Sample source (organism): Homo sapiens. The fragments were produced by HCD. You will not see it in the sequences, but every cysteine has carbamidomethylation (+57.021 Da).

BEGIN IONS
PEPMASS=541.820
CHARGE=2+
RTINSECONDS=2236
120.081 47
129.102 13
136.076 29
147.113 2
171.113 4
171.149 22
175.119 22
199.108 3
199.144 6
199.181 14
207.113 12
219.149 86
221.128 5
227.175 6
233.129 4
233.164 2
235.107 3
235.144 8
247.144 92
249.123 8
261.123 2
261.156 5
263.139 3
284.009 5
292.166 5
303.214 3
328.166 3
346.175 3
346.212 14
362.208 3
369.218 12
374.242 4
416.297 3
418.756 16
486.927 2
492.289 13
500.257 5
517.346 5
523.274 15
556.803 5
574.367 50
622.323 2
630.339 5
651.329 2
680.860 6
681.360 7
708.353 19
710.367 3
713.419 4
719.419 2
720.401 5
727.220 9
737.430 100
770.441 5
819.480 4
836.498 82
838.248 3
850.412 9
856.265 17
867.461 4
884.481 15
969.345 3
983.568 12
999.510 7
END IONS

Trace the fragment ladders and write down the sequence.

Charge 2+ and m/z 541.820 put the neutral mass of the precursor at 1081.625 Da.

y ladder, read from the C-terminal end, beginning with water plus a proton (19.018):
y1 175.119: +156.101 = R
y2 303.214: +128.095 = K
y3 416.297: +113.083 = L/I
y4 517.346: +101.049 = T
y5 574.367: +57.021 = G
y6 737.430: +163.063 = Y
y7 836.498: +99.068 = V
y8 983.568: +147.070 = F
Remainder from the last y ion to MH+: 99.06 = V

From a start of one proton (1.007), the b ions read from the N-terminal end:
b2 247.144: +246.137 = possibly F + V
b3 346.212: +99.068 = V

Spectrum assigned to VFVYGTLKR (calc. 1081.628 Da). These steps cannot tell L from I.

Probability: 0.99
Annotated peaks: 120.081 (imm F), 136.076 (imm Y), 175.119 (y1), 219.149 (a2), 235.144 (internal-VY-CO), 247.144 (b2), 263.139 (internal-VY), 303.214 (y2), 346.212 (b3), 369.218 (y6^2), 416.297 (y3), 418.756 (y7^2), 492.289 (y8^2), 517.346 (y4), 574.367 (y5), 719.419 (y6-H2O), 720.401 (y6-NH3), 737.430 (y6), 819.480 (y7-NH3), 836.498 (y7), 983.568 (y8)